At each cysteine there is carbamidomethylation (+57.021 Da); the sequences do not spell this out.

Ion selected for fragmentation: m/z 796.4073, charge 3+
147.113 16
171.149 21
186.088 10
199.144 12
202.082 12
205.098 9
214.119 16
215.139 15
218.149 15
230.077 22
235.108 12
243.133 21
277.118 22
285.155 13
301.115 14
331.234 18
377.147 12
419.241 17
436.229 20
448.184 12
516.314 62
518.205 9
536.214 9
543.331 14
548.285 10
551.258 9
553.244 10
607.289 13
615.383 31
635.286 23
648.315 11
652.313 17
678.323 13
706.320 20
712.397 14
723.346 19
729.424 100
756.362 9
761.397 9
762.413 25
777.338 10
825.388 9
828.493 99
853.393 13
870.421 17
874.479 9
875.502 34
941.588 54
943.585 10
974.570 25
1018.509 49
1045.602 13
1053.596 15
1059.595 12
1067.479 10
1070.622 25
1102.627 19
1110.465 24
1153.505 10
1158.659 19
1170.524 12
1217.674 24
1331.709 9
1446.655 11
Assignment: FGFSNVAFAN[Deamidated]NFEIVNVGQLAK
Reliability: 0.50
Competing matches: FGFSNVAFANN[Deamidated]FEIVNVGQLAK 0.45
From protein: Large ribosomal subunit protein uL15 (rplO, Q6MJ31); Residues: 65-86; Taxon: Bdellovibrio bacteriovorus
Fragment ions for the first candidate: 147.11 is y1; 186.09 is internal GQ; 202.08 is internal SN; 205.10 is b2; 214.12 is internal NV; 215.14 is internal EI-CO; 218.15 is y2; 230.08 is internal N[Deamidated]N; 235.11 is internal FS; 243.13 is internal EI; 277.12 is internal FE; 285.16 is internal NVA; 301.12 is internal AN[Deamidated]N; 331.23 is y3; 377.15 is internal N[Deamidated]NF; 448.18 is internal FAN[Deamidated]N; 516.31 is y5; 536.21 is b5-NH3; 553.24 is b5; 615.38 is y6; 635.29 is b6-NH3; 652.31 is b6; 706.32 is b7-NH3; 712.40 is y7-NH3; 723.35 is b7; 729.42 is y7; 828.49 is y8; 853.39 is b8-NH3; 870.42 is b8; 941.59 is y9; 1018.51 is y19^2; 1053.60 is y10-NH3; 1070.62 is y10; 1153.51 is b11-NH3; 1170.52 is b11; 1217.67 is y11; 1331.71 is y12; 1446.66 is b13

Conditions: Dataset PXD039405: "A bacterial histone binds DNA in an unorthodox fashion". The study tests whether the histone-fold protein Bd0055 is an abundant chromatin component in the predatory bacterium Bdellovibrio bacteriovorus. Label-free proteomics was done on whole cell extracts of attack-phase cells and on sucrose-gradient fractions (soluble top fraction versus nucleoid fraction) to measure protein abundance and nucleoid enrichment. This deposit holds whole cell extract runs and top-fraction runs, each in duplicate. Conditions of this sample: organism: Bdellovibrio bacteriovorus; material: cells; extract: whole cell extract; method: Q Exactive, HCD, 120 min gradient. The protease used was trypsin. Dissociation method: HCD.